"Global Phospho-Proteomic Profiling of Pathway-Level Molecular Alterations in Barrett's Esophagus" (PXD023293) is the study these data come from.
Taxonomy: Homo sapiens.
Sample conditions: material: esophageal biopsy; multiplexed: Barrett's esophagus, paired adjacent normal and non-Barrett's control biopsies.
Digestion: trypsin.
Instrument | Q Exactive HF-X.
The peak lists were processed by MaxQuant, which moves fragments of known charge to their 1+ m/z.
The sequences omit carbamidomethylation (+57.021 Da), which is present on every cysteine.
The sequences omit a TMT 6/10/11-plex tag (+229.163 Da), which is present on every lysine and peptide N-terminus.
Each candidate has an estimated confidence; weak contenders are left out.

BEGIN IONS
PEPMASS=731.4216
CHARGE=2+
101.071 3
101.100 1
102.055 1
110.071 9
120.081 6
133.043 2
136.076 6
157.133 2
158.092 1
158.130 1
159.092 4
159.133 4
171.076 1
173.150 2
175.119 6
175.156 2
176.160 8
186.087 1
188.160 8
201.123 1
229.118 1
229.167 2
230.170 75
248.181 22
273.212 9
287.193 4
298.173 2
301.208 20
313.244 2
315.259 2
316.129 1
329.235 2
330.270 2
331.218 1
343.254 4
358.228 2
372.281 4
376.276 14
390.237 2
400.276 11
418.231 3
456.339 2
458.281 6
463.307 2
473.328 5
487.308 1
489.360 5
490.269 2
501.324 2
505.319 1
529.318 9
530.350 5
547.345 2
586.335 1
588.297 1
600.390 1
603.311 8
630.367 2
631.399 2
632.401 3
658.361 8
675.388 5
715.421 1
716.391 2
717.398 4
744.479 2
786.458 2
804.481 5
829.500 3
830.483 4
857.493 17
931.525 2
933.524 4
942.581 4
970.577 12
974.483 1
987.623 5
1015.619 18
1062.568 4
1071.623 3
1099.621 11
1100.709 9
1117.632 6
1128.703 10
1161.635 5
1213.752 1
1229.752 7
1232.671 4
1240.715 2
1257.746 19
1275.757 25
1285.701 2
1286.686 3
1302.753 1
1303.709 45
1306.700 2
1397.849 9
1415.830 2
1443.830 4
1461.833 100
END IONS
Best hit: AVEEKIEW
Confidence in the match: 0.99
Other possibilities: nothing close
Formula: C62[13C]8H110N12[15N]2O19
Precursor mass error: +0.4 ppm
Share of listed intensity explained: 49%
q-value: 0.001
Protein: Endoplasmic reticulum chaperone BiP (HSPA5, P11021)
Location: 597-604
Taxon: Homo sapiens
Precursor neutral mass: 1460.829 Da
Peak annotations:
E immonium	102.06
W immonium	159.09
intact tag	230.17
a1	273.21
b1	301.21
y2-H2O	316.13
a2	372.28
b2	400.28
a3	501.32
b3	529.32
int. EKI	600.39
a4	630.37
b4	658.36
int. VEEK	715.42
y4	804.48
y5	933.52
a5	987.62
b5	1015.62
y6	1062.57
a6	1100.71
b6	1128.70
y7	1161.64
a7	1229.75
b7-NH3	1240.72
b7	1257.75
p	1461.83